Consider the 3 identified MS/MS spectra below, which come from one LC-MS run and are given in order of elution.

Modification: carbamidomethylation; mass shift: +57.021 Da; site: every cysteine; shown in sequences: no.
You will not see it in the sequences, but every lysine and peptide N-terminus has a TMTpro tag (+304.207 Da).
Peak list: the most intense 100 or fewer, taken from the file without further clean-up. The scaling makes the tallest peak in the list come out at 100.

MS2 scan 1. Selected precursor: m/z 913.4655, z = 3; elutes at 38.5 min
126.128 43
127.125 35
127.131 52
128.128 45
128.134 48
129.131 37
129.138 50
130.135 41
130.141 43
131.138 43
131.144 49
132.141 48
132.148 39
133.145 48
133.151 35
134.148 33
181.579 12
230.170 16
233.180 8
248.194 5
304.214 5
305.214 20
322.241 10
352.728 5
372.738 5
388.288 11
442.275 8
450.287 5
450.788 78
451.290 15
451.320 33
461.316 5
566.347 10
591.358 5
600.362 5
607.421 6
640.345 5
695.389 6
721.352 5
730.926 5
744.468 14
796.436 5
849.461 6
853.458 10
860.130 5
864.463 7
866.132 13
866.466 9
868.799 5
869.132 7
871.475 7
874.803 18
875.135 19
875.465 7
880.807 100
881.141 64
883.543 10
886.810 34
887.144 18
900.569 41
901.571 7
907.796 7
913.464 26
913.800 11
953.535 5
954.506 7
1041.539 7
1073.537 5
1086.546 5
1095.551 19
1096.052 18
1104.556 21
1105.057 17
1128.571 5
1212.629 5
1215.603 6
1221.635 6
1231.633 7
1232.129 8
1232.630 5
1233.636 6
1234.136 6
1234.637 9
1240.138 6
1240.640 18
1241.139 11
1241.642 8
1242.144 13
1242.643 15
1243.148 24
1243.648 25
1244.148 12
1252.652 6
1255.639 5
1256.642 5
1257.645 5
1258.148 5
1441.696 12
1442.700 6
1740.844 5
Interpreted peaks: 451.320 y1 +K | 566.347 y2 +D | 695.389 y3 +E | 796.436 y4 +T | 853.458 y5 +G | 954.506 y6 +T | 1041.539 y7 +S | 1128.571 y8 +S | 1215.603 y9 +S | 1441.696 y11 +PE | 721.352 y11 2+ | 1740.844 y14 +PTT | 461.316 b1 +R | 352.728 b3 2+ +SR | 900.569 b5-H3PO4 | 450.788 b5-H3PO4 2+ | 600.362 b8-H3PO4 2+ | 640.345 b8-H2O 2+ | 1095.551 b18-H3PO4 2+ | 880.807 precursor-H3PO4 3+ | 913.464 precursor 3+ | 305.214 whole tag | 126.128 reporter | 127.125 reporter | 127.131 reporter | 128.128 reporter | 128.134 reporter | 129.131 reporter | 129.138 reporter | 130.135 reporter | 130.141 reporter | 131.138 reporter | 131.144 reporter | 132.141 reporter | 132.148 reporter | 133.145 reporter | 133.151 reporter | 134.148 reporter | 451.290 b5-H3PO4 2+ isotope | 881.141 precursor-H3PO4 3+ isotope | 901.571 b5-H3PO4 isotope | 913.800 precursor 3+ isotope | 1096.052 b18-H3PO4 2+ isotope | 1442.700 y11 isotope
Best hit: RSRLT(ph)PTTPESSSTGTEDK
Estimated confidence: high, 99%

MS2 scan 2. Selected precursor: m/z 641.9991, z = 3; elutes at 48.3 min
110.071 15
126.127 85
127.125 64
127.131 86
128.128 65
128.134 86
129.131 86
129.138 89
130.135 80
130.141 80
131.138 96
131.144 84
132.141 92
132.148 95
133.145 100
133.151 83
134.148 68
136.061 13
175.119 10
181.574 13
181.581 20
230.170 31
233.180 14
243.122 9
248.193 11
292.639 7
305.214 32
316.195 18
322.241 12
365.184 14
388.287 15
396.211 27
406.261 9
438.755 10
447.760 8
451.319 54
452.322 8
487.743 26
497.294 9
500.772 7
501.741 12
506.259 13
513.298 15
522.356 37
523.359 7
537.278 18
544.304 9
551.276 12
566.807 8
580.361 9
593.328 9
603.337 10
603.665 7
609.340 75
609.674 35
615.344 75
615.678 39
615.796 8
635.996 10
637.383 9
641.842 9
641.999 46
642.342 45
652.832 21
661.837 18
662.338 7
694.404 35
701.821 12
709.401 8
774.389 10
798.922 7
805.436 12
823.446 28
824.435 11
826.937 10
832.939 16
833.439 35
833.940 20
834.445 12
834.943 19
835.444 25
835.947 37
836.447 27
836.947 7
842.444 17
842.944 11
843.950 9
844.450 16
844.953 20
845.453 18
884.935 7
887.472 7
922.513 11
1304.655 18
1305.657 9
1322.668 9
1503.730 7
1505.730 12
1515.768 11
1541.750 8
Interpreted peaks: 451.319 y1 +K | 522.356 y2 +A | 637.383 y3 +D | 694.404 y4 +G | 823.446 y5 +E | 922.513 y6 +V | 406.261 b1 +T | 365.184 b3 2+ +RS(ph) | 501.741 b5 2+ +CL | 551.276 b6 2+ +V | 615.796 b7 2+ +E | 701.821 b9 2+ +GD | 805.436 y5-H2O | 316.195 b3-H3PO4 2+ | 396.211 b4-H3PO4 2+ | 566.807 b7-H3PO4 2+ | 1304.655 b9-H3PO4 | 652.832 b9-H3PO4 2+ | 609.340 precursor-H3PO4 3+ | 635.996 precursor-H2O 3+ | 641.999 precursor 3+ | 305.214 whole tag | 126.127 reporter | 127.125 reporter | 127.131 reporter | 128.128 reporter | 128.134 reporter | 129.131 reporter | 129.138 reporter | 130.135 reporter | 130.141 reporter | 131.138 reporter | 131.144 reporter | 132.141 reporter | 132.148 reporter | 133.145 reporter | 133.151 reporter | 134.148 reporter | 452.322 y1 isotope | 523.359 y2 isotope | 609.674 precursor-H3PO4 3+ isotope | 1305.657 b9-H3PO4 isotope
Best hit: TRS(ph)CLVEGDAK
Estimated confidence: high, 99%

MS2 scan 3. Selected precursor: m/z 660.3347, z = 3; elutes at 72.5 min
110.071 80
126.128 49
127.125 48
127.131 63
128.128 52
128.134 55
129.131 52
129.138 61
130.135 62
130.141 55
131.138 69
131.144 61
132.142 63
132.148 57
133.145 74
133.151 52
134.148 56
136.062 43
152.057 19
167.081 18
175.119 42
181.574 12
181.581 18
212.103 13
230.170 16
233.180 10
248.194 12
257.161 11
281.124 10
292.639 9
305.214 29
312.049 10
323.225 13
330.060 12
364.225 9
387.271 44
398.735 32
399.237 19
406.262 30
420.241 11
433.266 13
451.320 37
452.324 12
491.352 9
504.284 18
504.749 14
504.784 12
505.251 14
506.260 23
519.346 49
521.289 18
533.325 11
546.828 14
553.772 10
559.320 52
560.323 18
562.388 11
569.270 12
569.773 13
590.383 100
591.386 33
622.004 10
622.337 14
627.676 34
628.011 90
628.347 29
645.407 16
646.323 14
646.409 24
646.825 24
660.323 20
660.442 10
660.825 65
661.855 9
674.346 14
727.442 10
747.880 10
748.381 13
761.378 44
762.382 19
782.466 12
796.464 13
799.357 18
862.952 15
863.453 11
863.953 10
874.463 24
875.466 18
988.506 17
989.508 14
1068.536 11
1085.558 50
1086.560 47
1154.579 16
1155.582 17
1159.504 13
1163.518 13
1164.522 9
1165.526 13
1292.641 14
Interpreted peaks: 175.119 y1 +R | 387.271 y3 +LV | 559.320 y5 +GD | 674.346 y6 +D | 761.378 y7 +S | 874.463 y8 +L | 988.506 y9 +N | 1085.558 y10 +P | 406.262 b1 +T | 519.346 b2 +L | 590.383 b3 +A | 727.442 b4 +H | 364.225 b4 2+ | 257.161 y2-NH3 | 1068.536 y10-NH3 | 1154.579 y11-H3PO4 | 646.323 y12-H3PO4 2+ | 796.464 b5-H3PO4 | 398.735 b5-H3PO4 2+ | 504.284 b7-H3PO4 2+ | 747.880 b12-H3PO4 2+ | 491.352 a2 | 562.388 a3 | 627.676 precursor-H3PO4 3+ | 212.103 internal PN | 110.071 H immonium | 305.214 whole tag | 126.128 reporter | 127.125 reporter | 127.131 reporter | 128.128 reporter | 128.134 reporter | 129.131 reporter | 129.138 reporter | 130.135 reporter | 130.141 reporter | 131.138 reporter | 131.144 reporter | 132.142 reporter | 132.148 reporter | 133.145 reporter | 133.151 reporter | 134.148 reporter | 399.237 b5-H3PO4 2+ isotope | 504.784 b7-H3PO4 2+ isotope | 560.323 y5 isotope | 591.386 b3 isotope | 748.381 b12-H3PO4 2+ isotope | 762.382 y7 isotope | 875.466 y8 isotope | 989.508 y9 isotope | 1086.560 y10 isotope | 1155.582 y11-H3PO4 isotope
Best hit: TLAHS(ph)PNLSDGDLVR
Estimated confidence: high, 99%

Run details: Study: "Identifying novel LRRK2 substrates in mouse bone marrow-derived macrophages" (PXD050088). Organism of origin: Mus musculus. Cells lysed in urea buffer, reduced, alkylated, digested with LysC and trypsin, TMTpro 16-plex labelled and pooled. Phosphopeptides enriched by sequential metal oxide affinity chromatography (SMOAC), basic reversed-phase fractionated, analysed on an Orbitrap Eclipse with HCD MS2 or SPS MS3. The sample was digested using trypsin. These are HCD spectra acquired on Orbitrap Eclipse.